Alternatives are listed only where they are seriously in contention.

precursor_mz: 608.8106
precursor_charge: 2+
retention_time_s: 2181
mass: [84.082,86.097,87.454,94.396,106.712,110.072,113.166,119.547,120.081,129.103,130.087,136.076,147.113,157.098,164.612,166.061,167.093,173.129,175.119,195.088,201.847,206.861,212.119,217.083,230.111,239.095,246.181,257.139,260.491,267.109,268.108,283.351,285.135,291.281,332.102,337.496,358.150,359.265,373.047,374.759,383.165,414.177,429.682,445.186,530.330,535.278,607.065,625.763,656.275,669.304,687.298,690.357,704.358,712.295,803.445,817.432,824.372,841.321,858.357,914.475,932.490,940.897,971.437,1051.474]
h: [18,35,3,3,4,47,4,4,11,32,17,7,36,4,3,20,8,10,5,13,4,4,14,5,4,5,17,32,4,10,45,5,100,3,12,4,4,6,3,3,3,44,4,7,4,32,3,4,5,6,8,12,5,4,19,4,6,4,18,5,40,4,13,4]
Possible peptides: {"FHEIC[Carbamidomethyl]GNLVK": "99%"}
Mods: carbamidomethylation on C5
Monoisotopic mass: 1215.6070 Da
Mass error: -0.3 ppm
Share of listed intensity explained: 70%
Backbone bonds with an ion: 8 of 9
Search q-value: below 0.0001
Protein match: RETREG1-3/ARL6IP-like N-terminal reticulon-homology domain-containing protein (A0A8P4K5Q2)
Position in protein: 103-112
Precursor neutral mass: 1215.607 Da
Residues whose order the peaks leave open: G6-N7
Peak annotations:
- y1, 147.113
- y2, 246.181
- y3, 359.265
- y5, 530.330
- y6, 690.357
- y7, 803.445
- y8, 932.490
- y9++, 535.278
- b2, 285.135
- b3, 414.177
- b5, 687.298
- b7, 858.357
- b7++, 429.682
- b8, 971.437
- y1-H2O, 129.103
- y1-NH3, 130.087
- y8-H2O, 914.475
- a2, 257.139
- internal HE, 267.109
- internal C[Carbamidomethyl]GN, 332.102
- internal IC[Carbamidomethyl]GN, 445.186
- imm(K-NH3), 84.082
- imm(L/I), 86.097
- imm(H), 110.072
- imm(F), 120.081

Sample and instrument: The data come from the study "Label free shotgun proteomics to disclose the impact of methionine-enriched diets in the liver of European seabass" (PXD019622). Species sampled: Dicentrarchus labrax. Digest: trypsin. Which instrument? Q Exactive.